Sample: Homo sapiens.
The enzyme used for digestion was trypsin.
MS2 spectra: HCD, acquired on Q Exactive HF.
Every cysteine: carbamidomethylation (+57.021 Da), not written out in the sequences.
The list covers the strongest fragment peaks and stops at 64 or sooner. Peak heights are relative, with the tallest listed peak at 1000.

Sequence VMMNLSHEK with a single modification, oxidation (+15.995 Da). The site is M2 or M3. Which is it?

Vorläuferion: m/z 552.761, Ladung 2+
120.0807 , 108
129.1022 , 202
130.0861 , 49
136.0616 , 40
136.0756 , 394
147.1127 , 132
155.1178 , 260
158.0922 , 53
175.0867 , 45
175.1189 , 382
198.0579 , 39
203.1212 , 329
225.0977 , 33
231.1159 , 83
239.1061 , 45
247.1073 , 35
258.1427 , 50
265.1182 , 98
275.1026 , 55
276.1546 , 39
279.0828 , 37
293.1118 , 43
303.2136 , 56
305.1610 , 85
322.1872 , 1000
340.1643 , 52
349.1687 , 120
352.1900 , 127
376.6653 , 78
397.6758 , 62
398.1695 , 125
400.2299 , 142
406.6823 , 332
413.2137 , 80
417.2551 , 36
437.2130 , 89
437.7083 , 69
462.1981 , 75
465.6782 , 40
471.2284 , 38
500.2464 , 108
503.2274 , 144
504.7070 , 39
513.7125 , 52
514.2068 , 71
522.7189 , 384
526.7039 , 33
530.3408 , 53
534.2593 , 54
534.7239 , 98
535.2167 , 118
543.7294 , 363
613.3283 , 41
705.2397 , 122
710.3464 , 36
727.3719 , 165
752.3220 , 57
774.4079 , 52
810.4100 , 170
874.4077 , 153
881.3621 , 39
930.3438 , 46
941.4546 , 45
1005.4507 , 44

It is on M3, making the peptide VMM(ox)NLSHEK. Supporting ion data: b2+ at 231.1159, y7++ at 437.7083 and y7+ at 874.4077. Fit: M3, not M2.

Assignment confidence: confident
Ions assigned:
mz,ion
129.1022,y1-H2O+
130.0861,y1-NH3+
147.1127,y1+
203.1212,a2+
231.1159,b2+
258.1427,y2-H2O+
276.1546,y2+
413.2137,y3+
437.7083,y7++
462.1981,M(ox)NLS internal
471.2284,y8-CH4SO++
500.2464,y4+
503.2274,y8++
613.3283,y5+
710.3464,y6-NH3+
727.3719,y6+
810.4100,y7-CH4SO+
874.4077,y7+
941.4546,y8-CH4SO+
1005.4507,y8+